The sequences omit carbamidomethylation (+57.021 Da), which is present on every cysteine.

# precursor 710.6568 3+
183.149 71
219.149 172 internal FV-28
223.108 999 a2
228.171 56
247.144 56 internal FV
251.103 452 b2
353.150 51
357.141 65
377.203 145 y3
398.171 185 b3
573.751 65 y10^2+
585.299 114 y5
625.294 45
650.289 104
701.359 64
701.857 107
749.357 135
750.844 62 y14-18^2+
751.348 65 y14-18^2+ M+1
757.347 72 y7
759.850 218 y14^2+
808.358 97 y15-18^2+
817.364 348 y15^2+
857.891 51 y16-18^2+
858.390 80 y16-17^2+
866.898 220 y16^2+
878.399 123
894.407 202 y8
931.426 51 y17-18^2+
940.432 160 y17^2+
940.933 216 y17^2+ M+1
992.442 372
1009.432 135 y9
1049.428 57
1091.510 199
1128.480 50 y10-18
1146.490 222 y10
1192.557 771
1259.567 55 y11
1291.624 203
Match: SYFVDGTTIHDHGDAHSE[Methyl]K
Match probability: 0.85
PTMs: methylation on E18
Elemental formula: C92H132N26O33
Theoretical neutral mass: 2128.9450 Da
Precursor mass error: +1.7 ppm
Explained intensity: 65%
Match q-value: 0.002

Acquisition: This sample is of Flavobacterium johnsoniae UW101 origin. Sample conditions: strain: UW101; extract: SDS-PAGE gel bands, trypsin digest. Cleavage enzyme: trypsin. The mass spectrometer used for acquisition was Orbitrap Fusion Lumos.